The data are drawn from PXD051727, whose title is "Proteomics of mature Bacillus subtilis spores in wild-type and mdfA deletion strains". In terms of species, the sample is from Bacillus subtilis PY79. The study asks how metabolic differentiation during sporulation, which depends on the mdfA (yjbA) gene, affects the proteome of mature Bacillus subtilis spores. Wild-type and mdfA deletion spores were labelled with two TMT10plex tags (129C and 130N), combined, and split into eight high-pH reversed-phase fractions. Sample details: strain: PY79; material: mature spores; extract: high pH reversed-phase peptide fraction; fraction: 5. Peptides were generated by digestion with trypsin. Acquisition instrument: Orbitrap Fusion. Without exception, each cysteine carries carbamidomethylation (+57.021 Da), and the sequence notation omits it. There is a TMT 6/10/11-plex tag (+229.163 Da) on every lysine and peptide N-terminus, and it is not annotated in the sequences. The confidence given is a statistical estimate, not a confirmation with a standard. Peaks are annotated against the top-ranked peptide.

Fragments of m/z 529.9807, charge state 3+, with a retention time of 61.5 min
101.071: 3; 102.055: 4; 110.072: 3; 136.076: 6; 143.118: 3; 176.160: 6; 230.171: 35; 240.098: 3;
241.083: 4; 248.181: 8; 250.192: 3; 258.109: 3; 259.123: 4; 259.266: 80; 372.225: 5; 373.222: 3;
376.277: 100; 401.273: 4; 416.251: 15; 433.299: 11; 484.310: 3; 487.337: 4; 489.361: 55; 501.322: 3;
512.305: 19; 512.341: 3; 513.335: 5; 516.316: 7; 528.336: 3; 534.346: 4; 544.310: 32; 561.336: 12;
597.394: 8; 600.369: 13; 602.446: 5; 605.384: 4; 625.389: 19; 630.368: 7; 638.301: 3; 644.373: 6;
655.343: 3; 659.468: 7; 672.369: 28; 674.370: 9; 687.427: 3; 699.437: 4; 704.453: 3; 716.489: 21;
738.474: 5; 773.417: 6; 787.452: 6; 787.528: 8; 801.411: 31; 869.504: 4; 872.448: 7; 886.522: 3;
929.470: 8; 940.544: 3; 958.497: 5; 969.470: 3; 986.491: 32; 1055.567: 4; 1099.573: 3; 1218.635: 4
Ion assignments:
  101.071 immonium Q
  102.055 immonium E
  230.171 cleaved tag
  240.098 internal-QE-H2O
  258.109 internal-QE
  376.277 y1
  416.251 b1
  489.361 y2
  516.316 a2
  544.310 b2
  602.446 y3
  644.373 a3
  655.343 b3-NH3
  659.468 y4
  672.369 b3
  716.489 y5
  773.417 a4
  787.528 y6
  801.411 b4
  872.448 b5
  929.470 b6
  958.497 a7
  969.470 b7-NH3
  986.491 b7
  1099.573 b8
Proposed peptide: WQQEAGGLIK
Match probability: 0.99
Mods: only the fixed ones; Molecular formula: C67[13C]8H120N16[15N]2O19; Theoretical neutral mass: 1586.9186 Da; Precursor error: +1.0 ppm; Share of listed intensity explained: 59%; Cleavages seen: 9 of 9; Source protein: N-acetylglucosamine-6-phosphate deacetylase (nagA, O34450); Species: Bacillus subtilis; Precursor neutral mass: 1586.920 Da